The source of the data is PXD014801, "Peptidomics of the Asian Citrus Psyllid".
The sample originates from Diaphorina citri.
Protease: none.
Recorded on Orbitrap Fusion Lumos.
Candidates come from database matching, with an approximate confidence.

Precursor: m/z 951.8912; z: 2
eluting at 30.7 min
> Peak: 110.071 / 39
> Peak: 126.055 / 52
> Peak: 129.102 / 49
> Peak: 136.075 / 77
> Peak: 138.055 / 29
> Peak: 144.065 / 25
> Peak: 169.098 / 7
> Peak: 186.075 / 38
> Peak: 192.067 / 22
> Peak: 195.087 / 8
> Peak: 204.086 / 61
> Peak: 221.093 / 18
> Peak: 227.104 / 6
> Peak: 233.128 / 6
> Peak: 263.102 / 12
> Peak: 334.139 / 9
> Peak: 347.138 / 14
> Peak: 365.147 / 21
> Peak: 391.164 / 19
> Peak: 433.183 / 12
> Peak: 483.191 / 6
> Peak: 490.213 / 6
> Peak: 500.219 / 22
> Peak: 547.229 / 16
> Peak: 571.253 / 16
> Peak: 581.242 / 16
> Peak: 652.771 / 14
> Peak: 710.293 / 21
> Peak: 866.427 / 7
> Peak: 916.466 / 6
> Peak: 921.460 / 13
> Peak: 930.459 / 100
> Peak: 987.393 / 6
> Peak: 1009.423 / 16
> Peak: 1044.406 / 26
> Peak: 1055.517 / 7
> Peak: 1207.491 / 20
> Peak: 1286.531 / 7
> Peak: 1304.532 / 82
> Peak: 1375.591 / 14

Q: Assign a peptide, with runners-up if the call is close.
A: SGYGYAPYGGGYYGGHGGY, probability 99%

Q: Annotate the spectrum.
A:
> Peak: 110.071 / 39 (immonium H)
> Peak: 126.055 / 52 (unassigned)
> Peak: 129.102 / 49 (unassigned)
> Peak: 136.075 / 77 (immonium Y)
> Peak: 138.055 / 29 (unassigned)
> Peak: 144.065 / 25 (unassigned)
> Peak: 169.098 / 7 (internal AP)
> Peak: 186.075 / 38 (unassigned)
> Peak: 192.067 / 22 (unassigned)
> Peak: 195.087 / 8 (internal GH)
> Peak: 204.086 / 61 (unassigned)
> Peak: 221.093 / 18 (y2-H2O)
> Peak: 227.104 / 6 (unassigned)
> Peak: 233.128 / 6 (unassigned)
> Peak: 263.102 / 12 (unassigned)
> Peak: 334.139 / 9 (unassigned)
> Peak: 347.138 / 14 (b4-H2O)
> Peak: 365.147 / 21 (b4)
> Peak: 391.164 / 19 (unassigned)
> Peak: 433.183 / 12 (y4)
> Peak: 483.191 / 6 (unassigned)
> Peak: 490.213 / 6 (y5)
> Peak: 500.219 / 22 (unassigned)
> Peak: 547.229 / 16 (y6)
> Peak: 571.253 / 16 (unassigned)
> Peak: 581.242 / 16 (b6-H2O)
> Peak: 652.771 / 14 (y13 2+)
> Peak: 710.293 / 21 (y7)
> Peak: 866.427 / 7 (unassigned)
> Peak: 916.466 / 6 (unassigned)
> Peak: 921.460 / 13 (unassigned)
> Peak: 930.459 / 100 (unassigned)
> Peak: 987.393 / 6 (y10)
> Peak: 1009.423 / 16 (unassigned)
> Peak: 1044.406 / 26 (y11)
> Peak: 1055.517 / 7 (unassigned)
> Peak: 1207.491 / 20 (y12)
> Peak: 1286.531 / 7 (unassigned)
> Peak: 1304.532 / 82 (y13)
> Peak: 1375.591 / 14 (y14)